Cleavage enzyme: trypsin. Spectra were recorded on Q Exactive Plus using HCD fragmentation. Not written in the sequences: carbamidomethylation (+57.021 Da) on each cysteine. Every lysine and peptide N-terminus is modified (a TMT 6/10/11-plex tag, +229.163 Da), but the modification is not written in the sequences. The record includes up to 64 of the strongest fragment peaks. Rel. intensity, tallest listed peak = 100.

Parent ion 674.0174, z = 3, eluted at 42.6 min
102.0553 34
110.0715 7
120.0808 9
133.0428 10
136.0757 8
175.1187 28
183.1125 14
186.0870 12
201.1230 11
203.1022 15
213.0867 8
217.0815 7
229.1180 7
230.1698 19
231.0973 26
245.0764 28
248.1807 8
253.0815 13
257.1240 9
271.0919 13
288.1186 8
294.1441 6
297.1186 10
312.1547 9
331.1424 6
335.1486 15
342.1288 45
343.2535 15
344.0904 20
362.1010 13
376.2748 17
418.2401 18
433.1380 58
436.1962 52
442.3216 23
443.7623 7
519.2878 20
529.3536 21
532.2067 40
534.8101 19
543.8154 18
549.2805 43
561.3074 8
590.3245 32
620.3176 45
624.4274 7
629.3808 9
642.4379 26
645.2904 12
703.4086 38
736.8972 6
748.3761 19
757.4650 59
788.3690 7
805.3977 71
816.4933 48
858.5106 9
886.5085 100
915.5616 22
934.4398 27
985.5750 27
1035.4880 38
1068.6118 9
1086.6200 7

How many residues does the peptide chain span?
Residue count: 16.

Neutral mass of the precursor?
Neutral mass: 2019.030 Da; formula: (m/z − 1.00728) × 3.

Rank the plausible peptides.
IVSLDEVTEGQAITCR
Certainty: strong, 90%

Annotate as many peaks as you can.
immonium E at 102.06 | immonium C(cam) at 133.04 | y1 at 175.12 | internal SL-H2O at 183.11 | internal GQ at 186.09 | internal SL at 201.12 | internal TE-CO at 203.10 | internal TE-H2O at 213.09 | internal DE-CO at 217.08 | internal LD at 229.12 | tag ion at 230.17 | internal TE at 231.10 | internal DE at 245.08 | internal GQA at 257.12 | internal TEG at 288.12 | y2 at 335.15 | b1 at 343.25 | y3 at 436.20 | b2 at 442.32 | b3 at 529.35 | y4 at 549.28 | y5 at 620.32 | b4-H2O at 624.43 | b4 at 642.44 | y6 at 748.38 | b5 at 757.47 | y7-NH3 at 788.37 | y7 at 805.40 | a6 at 858.51 | b6 at 886.51 | y8 at 934.44 | b7 at 985.58 | y9 at 1035.49 | b8-H2O at 1068.61 | b8 at 1086.62

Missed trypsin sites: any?
None were missed.